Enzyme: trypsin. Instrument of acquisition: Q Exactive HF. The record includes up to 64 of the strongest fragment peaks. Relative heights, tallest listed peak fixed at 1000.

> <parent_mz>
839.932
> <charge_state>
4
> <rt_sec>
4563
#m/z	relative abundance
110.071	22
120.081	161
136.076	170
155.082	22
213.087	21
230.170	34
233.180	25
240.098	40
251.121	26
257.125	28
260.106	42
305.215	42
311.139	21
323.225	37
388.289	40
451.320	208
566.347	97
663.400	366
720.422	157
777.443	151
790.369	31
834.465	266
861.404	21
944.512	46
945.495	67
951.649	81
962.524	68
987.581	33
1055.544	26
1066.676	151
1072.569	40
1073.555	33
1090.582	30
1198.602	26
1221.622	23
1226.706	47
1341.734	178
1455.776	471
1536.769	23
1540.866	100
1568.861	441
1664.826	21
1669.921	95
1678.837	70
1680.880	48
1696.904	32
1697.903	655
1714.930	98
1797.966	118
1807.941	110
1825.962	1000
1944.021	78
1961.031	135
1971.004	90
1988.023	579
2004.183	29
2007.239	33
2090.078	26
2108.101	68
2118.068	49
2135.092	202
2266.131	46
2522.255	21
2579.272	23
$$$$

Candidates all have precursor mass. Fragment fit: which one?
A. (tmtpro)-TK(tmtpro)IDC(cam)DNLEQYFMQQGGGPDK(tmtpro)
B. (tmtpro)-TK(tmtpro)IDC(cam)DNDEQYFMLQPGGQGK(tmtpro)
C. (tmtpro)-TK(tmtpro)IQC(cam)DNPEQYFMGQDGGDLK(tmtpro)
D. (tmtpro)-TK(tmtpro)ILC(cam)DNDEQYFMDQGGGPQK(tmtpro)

Candidate A. For the b and y ions, the match counts are 17 for A, 6 for B, 2 for C and 7 for D.

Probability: 99%
Ion assignments:
- 451.320: y1
- 566.347: y2
- 663.400: y3
- 720.422: y4
- 777.443: y5
- 834.465: y6
- 962.524: y7
- 1090.582: y8
- 1221.622: y9
- 951.649: b3
- 1066.676: b4
- 1226.706: b5
- 1341.734: b6
- 1455.776: b7
- 1568.861: b8
- 1697.903: b9
- 1825.962: b10
- 944.512: y7-H2O
- 945.495: y7-NH3
- 1072.569: y8-H2O
- 1073.555: y8-NH3
- 1680.880: b9-NH3
- 1807.941: b10-H2O
- 1971.004: b11-H2O
- 2118.068: b12-H2O
- 1540.866: a8
- 1797.966: a10
- 155.082: GP internal
- 213.087: PD internal
- 257.125: QQ internal
- 260.106: MQ internal
- 311.139: YF internal
- 120.081: Imm-F
- 136.076: Imm-Y
- 305.215: whole tag